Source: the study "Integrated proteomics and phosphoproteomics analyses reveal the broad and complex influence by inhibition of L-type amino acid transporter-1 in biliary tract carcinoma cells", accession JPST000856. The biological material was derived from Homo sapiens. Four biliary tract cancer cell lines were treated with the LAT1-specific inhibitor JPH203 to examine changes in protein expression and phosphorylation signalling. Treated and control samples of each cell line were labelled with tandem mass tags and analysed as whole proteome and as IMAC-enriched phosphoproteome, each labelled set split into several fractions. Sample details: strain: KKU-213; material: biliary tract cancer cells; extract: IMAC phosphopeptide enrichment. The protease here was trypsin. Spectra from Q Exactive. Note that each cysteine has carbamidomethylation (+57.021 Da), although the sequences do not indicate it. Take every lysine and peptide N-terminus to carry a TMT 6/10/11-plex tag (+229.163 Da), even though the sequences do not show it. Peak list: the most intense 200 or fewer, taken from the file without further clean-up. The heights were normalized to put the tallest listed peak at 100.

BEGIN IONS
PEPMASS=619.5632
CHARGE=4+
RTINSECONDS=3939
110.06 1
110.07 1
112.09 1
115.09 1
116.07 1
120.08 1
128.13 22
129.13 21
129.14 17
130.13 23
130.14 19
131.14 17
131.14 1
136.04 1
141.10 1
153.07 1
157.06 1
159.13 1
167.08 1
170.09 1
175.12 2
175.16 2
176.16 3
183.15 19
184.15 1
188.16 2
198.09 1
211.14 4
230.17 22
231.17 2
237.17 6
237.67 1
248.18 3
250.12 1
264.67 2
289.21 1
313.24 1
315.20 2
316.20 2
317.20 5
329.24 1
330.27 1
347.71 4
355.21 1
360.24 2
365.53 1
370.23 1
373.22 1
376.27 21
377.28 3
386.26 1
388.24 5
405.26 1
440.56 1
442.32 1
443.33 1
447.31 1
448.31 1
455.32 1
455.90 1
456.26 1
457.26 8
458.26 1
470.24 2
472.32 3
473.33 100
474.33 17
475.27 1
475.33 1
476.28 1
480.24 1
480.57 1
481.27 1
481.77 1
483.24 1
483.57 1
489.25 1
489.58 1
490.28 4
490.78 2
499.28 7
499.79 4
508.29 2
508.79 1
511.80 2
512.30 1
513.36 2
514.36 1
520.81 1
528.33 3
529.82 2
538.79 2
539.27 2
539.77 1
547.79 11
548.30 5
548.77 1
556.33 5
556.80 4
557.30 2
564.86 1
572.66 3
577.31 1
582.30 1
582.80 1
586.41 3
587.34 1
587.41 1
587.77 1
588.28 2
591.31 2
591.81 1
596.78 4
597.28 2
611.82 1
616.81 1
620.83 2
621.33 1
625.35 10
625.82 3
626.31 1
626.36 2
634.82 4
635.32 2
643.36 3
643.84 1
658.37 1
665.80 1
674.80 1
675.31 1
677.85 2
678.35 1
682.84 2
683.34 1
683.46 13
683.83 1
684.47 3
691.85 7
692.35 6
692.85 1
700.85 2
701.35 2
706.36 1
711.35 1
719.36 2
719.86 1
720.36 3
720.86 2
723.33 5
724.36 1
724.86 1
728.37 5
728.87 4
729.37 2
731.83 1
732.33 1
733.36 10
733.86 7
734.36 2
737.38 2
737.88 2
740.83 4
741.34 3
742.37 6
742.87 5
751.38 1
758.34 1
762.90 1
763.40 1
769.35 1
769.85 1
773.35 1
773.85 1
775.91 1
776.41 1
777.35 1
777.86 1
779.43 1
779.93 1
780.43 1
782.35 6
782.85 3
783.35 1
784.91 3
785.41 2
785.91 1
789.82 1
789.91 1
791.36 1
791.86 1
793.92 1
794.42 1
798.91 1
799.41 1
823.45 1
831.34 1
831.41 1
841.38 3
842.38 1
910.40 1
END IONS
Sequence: SASVS[Phospho]PTRNS[Phospho]SNTLPIPK picked at isotope +1
Match probability: 0.10
Other candidates: SASVS[Phospho]PTRNSS[Phospho]NTLPIPK picked at isotope +1 (0.10); SASVSPTRNS[Phospho]S[Phospho]N[Deamidated]TLPIPK (0.10); SAS[Phospho]VS[Phospho]PTRNSSNTLPIPK picked at isotope +1 (0.10)
Observed mass: 2474.224 Da (M+1 peak)
Assignments for the leading candidate: 112.09 = imm R-NH3, 128.13 = reporter ion, 129.13 = reporter ion, 129.14 = reporter ion, 130.13 = reporter ion, 130.14 = reporter ion, 131.14 = reporter ion, 131.14 = reporter ion, 183.15 = internal LP-CO, 184.15 = internal LP-CO isotope, 211.14 = internal LP, 230.17 = tag ion, 231.17 = tag ion isotope, 237.17 = y2 2+, 237.67 = y2 2+ isotope, 289.21 = a1, 317.20 = b1, 355.21 = internal PTR, 360.24 = a2, 370.23 = b2-H2O, 376.27 = y1, 377.28 = y1 isotope, 388.24 = b2, 455.32 = y2-H2O, 457.26 = b3-H2O, 458.26 = b3-H2O isotope, 473.33 = y2, 474.33 = y2 isotope, 475.27 = b3, 475.33 = y2 2nd isotope, 476.28 = b3 isotope, 499.28 = b8-H3PO4 2+, 499.79 = b8-H3PO4 2+ isotope, 539.27 = b8-H2O 2+, 539.77 = b8-H2O 2+ isotope, 556.33 = b4-H2O, 586.41 = y3, 587.41 = y3 isotope, 596.78 = b9-NH3 2+, 597.28 = b9-NH3 2+ isotope, 643.36 = b5-H3PO4, 683.46 = y4, 684.47 = y4 isotope, 723.33 = b5-H2O, 831.34 = b13-NH3 2+